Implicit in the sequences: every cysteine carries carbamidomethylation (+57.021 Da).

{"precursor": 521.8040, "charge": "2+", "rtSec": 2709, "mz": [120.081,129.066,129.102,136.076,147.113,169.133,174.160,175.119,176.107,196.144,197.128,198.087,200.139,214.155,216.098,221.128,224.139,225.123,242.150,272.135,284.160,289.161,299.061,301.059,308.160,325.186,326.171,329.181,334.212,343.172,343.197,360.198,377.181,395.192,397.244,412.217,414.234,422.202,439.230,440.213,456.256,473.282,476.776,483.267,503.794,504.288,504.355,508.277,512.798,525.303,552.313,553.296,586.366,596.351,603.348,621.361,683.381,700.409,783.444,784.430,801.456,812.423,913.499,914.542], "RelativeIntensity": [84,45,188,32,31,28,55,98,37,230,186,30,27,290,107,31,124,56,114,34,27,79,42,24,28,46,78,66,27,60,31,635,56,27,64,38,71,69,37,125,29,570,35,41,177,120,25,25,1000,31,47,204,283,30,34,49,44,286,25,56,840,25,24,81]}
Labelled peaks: prec-H2O++ at 512.798 | y7 at 801.456 | y3 at 360.198 | y4 at 473.282 | a2 at 214.155 | y6 at 700.409 | y5 at 586.366 | b5-NH3 at 553.296 | b4-NH3 at 440.213 | b2-H2O at 224.139 | b2 at 242.150 | internal-TN at 216.098 | y1 at 175.119 | y8 at 914.542 | y2 at 289.161 | b3-NH3 at 326.171 | internal-LTN at 329.181 | y3-NH3 at 343.172 | b2-NH3 at 225.123 | y7-NH3 at 784.430 | b5-H2O at 552.313 | b3-H2O at 325.186 | y6-NH3 at 683.381 | b4-H2O at 439.230 | y2-NH3 at 272.135 | b3 at 343.197 | internal-TN-H2O at 198.087 | y4-NH3 at 456.256 | y7-H2O at 783.444
Likeliest peptide: QLTNLIANR
P(correct): 0.99
Mods: none
Theoretical neutral mass: 1041.5931 Da
Error: +0.3 ppm
Observed mass: 1041.593 Da
Order not shown by the fragments: none

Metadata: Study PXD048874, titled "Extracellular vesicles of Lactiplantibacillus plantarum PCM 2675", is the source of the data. Proteins carried in extracellular vesicles of the probiotic Lactiplantibacillus plantarum PCM 2675 were identified by shotgun proteomics. Vesicles were isolated from cells grown on MRS agar, and two biological replicates were analysed; there is no comparison group in this dataset. EVs from cells on MRS agar by differential centrifugation; 20 µg protein in SDS Tris buffer, sonicated, TCA precipitated, Trypsin/Lys-C digested; nanoLC (UltiMate 3000) with Q Exactive HF, data-dependent MS/MS. Sample details: organism: Lactiplantibacillus plantarum; strain: PCM 2675; material: extracellular vesicles; medium: MRS agar. Protein digestion was performed with trypsin. The mass spectrometer used for acquisition was Q Exactive HF.